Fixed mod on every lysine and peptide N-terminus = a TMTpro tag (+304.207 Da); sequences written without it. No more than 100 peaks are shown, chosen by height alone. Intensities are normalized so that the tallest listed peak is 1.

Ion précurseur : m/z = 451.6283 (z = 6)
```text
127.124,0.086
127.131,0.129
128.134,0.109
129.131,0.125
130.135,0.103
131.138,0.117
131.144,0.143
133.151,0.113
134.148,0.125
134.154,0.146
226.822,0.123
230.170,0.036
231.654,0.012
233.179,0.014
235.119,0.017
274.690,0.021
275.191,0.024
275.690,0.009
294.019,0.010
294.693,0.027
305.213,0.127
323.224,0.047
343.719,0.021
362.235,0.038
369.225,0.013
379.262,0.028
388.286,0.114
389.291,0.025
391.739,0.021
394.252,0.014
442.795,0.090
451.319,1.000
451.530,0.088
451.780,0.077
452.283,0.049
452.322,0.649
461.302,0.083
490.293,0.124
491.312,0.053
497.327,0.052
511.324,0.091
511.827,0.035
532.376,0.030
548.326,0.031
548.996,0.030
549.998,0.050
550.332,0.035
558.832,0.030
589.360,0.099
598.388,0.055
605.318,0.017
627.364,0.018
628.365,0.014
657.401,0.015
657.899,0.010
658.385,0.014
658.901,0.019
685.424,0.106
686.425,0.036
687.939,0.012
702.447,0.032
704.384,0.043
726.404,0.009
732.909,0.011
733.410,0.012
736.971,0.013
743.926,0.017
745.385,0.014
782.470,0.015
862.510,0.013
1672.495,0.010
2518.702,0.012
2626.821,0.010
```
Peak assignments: y(2)++ +HK = 294.693, y(3) +P = 685.424, y(7)++ = 687.939, y(8)+++ +P = 491.312, b(1) +G = 362.235, b(2) +Q = 490.293, b(3) +V = 589.360, b(4) +L = 702.447, whole tag = 305.213, reporter = 127.124, reporter = 127.131, reporter = 128.134, reporter = 129.131, reporter = 130.135, reporter = 131.138, reporter = 131.144, reporter = 133.151, reporter = 134.148, reporter = 134.154, y(3) isotope = 686.425
Top hit: GQVLVKPGTVKPHK
Reliability: 99%
Other possibilities: none found
PTMs: only the fixed ones; Chemical formula: C100[13C]28H218N24[15N]8O29; Calculated monoisotopic mass: 2703.7270 Da; Precursor mass error: -0.3 ppm; Explained intensity: 36%; From protein: Elongation factor Tu (tuf, Q6MJ00); Residues: 292-305; Order taken from the database: V5-K6, G8-K11, H13-K14

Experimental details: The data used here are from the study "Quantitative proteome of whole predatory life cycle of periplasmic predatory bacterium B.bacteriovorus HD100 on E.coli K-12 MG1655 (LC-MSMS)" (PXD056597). Organism: Bdellovibrio bacteriovorus HD100. Recorded for this sample: strain: HD100 and K-12 MG1655; material: cell pellet; genotype: wild type; medium: Ca/HEPES buffer. The digesting enzyme was trypsin. The instrument used was Orbitrap Fusion Lumos.